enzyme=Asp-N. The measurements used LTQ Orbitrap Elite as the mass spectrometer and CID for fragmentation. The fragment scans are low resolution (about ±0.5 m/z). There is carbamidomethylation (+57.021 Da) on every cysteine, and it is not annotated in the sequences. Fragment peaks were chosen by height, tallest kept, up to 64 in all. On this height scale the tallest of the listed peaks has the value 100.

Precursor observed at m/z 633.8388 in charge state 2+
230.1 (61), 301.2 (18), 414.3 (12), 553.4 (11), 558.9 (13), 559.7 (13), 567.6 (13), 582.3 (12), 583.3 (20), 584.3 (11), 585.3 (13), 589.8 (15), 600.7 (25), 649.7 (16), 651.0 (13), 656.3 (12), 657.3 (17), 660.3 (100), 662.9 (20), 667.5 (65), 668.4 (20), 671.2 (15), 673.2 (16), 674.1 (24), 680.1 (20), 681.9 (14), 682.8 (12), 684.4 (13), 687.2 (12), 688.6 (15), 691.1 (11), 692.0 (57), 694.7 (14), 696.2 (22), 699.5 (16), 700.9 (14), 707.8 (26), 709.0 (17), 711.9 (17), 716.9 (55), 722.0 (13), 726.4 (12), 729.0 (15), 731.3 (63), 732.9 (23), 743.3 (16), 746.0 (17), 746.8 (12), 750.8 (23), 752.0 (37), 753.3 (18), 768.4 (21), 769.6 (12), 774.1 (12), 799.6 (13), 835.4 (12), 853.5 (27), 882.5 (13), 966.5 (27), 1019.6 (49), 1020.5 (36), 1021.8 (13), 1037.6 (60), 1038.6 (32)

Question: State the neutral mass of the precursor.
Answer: Taking the proton mass 1.00728 off the m/z and then multiplying by 2 gives 1265.663 Da.

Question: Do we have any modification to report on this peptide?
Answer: No, none to report.

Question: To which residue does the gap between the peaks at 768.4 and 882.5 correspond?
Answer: The two peaks differ by 114.1; this matches asparagine (N), residue mass 114.0.

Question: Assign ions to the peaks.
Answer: {"667.5": "y_7", "230.1": "y_2", "1037.6": "b_11", "1019.6": "b_11-H2O", "1020.5": "b_11-H2O isotope", "1038.6": "b_11 isotope", "966.5": "b_10", "853.5": "b_9", "768.4": "y_8", "668.4": "y_7 isotope", "583.3": "b_6-NH3", "301.2": "y_3", "882.5": "y_9", "835.4": "b_9-H2O", "769.6": "y_8 isotope", "414.3": "y_4", "582.3": "b_6-H2O"}

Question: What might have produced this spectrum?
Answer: DGVINTPGVLAPN - confident, 99%

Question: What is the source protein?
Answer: Saccharopine dehydrogenase [NADP(+), L-glutamate-forming] (lys9, O59711), residues 411 to 423.